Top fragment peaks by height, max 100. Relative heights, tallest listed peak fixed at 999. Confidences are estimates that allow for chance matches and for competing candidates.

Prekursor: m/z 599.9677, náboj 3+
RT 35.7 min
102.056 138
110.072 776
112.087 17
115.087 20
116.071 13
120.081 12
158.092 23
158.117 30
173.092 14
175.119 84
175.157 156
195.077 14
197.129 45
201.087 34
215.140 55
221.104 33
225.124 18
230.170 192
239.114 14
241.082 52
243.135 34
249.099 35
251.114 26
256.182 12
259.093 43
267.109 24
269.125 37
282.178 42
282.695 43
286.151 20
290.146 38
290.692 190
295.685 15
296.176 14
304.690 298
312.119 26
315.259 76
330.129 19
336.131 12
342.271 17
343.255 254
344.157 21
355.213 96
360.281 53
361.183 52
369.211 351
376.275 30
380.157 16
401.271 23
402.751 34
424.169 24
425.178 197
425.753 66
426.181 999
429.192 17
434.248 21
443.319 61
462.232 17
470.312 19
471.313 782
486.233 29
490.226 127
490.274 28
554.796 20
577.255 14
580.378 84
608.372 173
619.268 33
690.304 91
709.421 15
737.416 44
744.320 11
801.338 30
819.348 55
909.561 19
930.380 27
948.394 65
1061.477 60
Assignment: (+229.16)-IQHELEEAEERAD - 50% / (+229.16)-LQHELEEAEERAD - 50%
The I/L forms fit the peaks equally well.
Observed mass: 1796.881 Da
Fragment matches (top candidate):
mz,ion
361.18,y3 +RAD
490.23,y4 +E
619.27,y5 +E
690.30,y6 +A
819.35,y7 +E
948.39,y8 +E
1061.48,y9 +L
343.26,b1 +(+229.16)-I
471.31,b2 +Q
608.37,b3 +H
304.69,b3^2+
737.42,b4 +E
369.21,b4^2+
425.75,b5^2+ +L
490.27,b6^2+ +E
554.80,b7^2+ +E
344.16,y3-17
801.34,y7-18
930.38,y8-18
295.69,b3-18^2+
296.18,b3-17^2+
315.26,a1
443.32,a2
580.38,a3
709.42,a4
173.09,int EA-28
201.09,int EA
215.14,int EL-28
225.12,int EL-18
239.11,int HE-28
241.08,int EE-18
243.14,int EL
249.10,int HE-18
259.09,int EE
267.11,int HE
286.15,int ER
312.12,int EEA-18
330.13,int EEA
486.23,int AEER
102.06,immonium E
110.07,immonium H
112.09,immonium R-17
230.17,cleaved tag

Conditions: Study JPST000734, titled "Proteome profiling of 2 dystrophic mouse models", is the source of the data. Taxon: Mus musculus. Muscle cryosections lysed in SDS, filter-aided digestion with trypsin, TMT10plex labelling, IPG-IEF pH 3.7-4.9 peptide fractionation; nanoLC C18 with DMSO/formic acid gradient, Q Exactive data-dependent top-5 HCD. Sample conditions: strain: C57BL/6 background; material: tibialis anterior muscle; health: mixed: healthy and Duchenne muscular dystrophy models; time: 80 weeks of age; multiplexed genotypes: wild type, mdx, mdx52 (3 mice each); fraction: IEF fraction 32. The sample was digested using trypsin. MS instrument: Q Exactive | fragmentation: HCD.